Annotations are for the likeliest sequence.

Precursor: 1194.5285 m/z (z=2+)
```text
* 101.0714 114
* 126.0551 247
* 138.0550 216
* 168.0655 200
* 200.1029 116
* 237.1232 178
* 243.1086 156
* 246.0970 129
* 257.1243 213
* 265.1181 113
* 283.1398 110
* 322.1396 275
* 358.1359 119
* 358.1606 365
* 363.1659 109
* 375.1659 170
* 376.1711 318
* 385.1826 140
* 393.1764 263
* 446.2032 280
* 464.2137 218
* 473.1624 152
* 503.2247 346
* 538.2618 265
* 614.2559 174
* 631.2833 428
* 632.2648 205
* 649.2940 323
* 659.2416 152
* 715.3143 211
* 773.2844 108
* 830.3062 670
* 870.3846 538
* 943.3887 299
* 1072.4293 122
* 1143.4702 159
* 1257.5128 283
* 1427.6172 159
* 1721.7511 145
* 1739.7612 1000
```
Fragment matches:
m/z 243.1086: y2 +HS
m/z 358.1359: y3 +D
m/z 473.1624: y4 +D
m/z 659.2416: y5 +W
m/z 773.2844: y6 +N
m/z 830.3062: y7 +G
m/z 943.3887: y8 +I
m/z 1072.4293: y9 +E
m/z 1143.4702: y10 +A
m/z 1257.5128: y11 +N
m/z 1427.6172: y13 +GI
m/z 1739.7612: y17
m/z 870.3846: y17^2+
m/z 265.1181: b2 +TY
m/z 322.1396: b3 +G
m/z 393.1764: b4 +A
m/z 464.2137: b5 +A
m/z 649.2940: b7 +GQ
m/z 1721.7511: y17-H2O
m/z 375.1659: b4-H2O
m/z 446.2032: b5-H2O
m/z 503.2247: b6-H2O
m/z 631.2833: b7-H2O
m/z 632.2648: b7-NH3
m/z 237.1232: a2
m/z 200.1029: internal GAA
m/z 257.1243: internal AGQ
m/z 283.1398: internal GQP
m/z 363.1659: internal YGAA
m/z 101.0714: immonium Q
Top hit: TYGAAGQPGGTGINAEIGNWDDHS
ID confidence: 99%
Elemental formula: C101H146N30O38; Matched intensity: 77%; Backbone bonds with an ion: 16 of 23; Precursor neutral mass: 2387.042 Da; Residues the ladder does not order: T1-Y2, G6-Q7, P8-T11, G12-I13, H23-S24

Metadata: The analysed material came from Legionella pneumophila. Digestion was done with trypsin. Acquired on Q Exactive with HCD.